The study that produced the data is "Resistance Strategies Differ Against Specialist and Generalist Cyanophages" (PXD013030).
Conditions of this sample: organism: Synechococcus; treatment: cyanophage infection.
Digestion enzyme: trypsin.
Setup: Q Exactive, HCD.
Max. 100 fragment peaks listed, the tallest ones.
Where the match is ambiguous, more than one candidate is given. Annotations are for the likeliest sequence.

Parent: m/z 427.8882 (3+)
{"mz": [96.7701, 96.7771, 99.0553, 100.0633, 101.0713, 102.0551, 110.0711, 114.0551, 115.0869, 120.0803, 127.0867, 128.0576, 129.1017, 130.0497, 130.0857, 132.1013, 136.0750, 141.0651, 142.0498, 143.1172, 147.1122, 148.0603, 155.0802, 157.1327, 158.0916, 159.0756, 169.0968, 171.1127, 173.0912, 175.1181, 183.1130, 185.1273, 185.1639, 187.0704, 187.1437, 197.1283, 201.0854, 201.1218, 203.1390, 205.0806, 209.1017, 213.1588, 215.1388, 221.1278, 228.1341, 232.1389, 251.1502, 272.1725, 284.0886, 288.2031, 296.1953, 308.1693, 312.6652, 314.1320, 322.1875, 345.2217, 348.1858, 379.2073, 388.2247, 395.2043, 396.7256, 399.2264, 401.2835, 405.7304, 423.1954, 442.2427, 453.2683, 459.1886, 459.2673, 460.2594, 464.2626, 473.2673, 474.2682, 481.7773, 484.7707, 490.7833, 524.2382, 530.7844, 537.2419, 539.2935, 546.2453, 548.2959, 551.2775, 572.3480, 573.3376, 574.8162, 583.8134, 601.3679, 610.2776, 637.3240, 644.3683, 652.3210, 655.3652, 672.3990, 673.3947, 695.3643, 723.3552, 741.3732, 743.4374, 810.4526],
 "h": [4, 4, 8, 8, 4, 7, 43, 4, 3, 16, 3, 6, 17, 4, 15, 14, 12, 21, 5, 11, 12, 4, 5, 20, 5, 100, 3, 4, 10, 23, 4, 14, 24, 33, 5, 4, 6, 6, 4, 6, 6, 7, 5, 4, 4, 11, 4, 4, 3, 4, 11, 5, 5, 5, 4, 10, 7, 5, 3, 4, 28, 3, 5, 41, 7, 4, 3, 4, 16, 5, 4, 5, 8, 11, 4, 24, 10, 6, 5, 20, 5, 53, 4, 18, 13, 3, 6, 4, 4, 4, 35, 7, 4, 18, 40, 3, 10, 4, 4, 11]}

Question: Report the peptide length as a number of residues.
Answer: Residue count: 12.

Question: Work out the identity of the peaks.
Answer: 175.1181 is y1, 232.1389 is y2, 345.2217 is y3, 459.2673 is y4, 572.3480 is y5, 673.3947 is y6, 810.4526 is y7, 405.7304 is y7++, 490.7833 is y9++, 548.2959 is y10++, 583.8134 is y11++, 187.0704 is b2, 158.0916 is y1-NH3, 442.2427 is y4-NH3, 396.7256 is y7-H2O++, 453.2683 is y8-H2O++, 481.7773 is y9-H2O++, 539.2935 is y10-H2O++, 284.0886 is b3-H2O, 159.0756 is a2, 143.1172 is int(GL-CO), 171.1127 is int(GL), 187.1437 is int(TL-CO), 197.1283 is int(TL-H2O), 215.1388 is int(TL), 228.1341 is int(LN), 251.1502 is int(LH), 308.1693 is int(GLH), 423.1954 is int(DGLH), 110.0711 is imm. H

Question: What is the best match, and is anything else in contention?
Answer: DADGLHTLNLGR
Reliability: 99%

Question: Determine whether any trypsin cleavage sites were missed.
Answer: No site was missed.

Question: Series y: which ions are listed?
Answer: y1, y2, y3, y4, y5, y6, y7, y9, y10 and y11.

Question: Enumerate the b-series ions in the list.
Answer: b2.

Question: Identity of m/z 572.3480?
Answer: The peak at m/z 572.3480 is assigned to y5, which represents the last 5 residues (LNLGR), charge 1+.